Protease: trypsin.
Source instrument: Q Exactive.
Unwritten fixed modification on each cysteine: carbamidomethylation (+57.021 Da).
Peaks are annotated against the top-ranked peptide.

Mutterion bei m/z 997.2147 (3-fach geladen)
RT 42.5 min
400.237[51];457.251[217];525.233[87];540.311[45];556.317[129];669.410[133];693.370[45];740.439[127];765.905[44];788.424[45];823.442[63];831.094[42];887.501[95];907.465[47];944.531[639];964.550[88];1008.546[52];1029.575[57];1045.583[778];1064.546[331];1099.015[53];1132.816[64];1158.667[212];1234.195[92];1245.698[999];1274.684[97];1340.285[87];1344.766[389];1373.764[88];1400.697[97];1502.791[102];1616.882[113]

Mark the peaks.
1245.698: y13 | 1045.583: y11 | 944.531: y10 | 1344.766: y14 | 1064.546: b9 | 457.251: y5 | 1158.667: y12 | 669.410: y7 | 556.317: y6 | 740.439: y8 | 1616.882: y17 | 1274.684: b11 | 887.501: y9 | 1373.764: b12 | 525.233: b4 | 823.442: b15 2+ | 400.237: y4 | 907.465: b17-H2O 2+

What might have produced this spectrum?
YFVDPVSKQPIVNSAVSLTGFALVGGPAR
P(correct): 0.99

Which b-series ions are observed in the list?
b4, b9, b11, b12 and b15.

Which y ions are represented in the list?
y4, y5, y6, y7, y8, y9, y10, y11, y12, y13, y14 and y17.

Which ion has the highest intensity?
m/z 1245.698 is labelled y13, which refers to the last 13 residues (SLTGFALVGGPAR), charge 1+.

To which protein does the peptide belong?
Magnesium-chelatase subunit ChlH, chloroplastic (CHLH, Q9FNB0), residues 372 to 400; it is shared, with other genes numbering 1.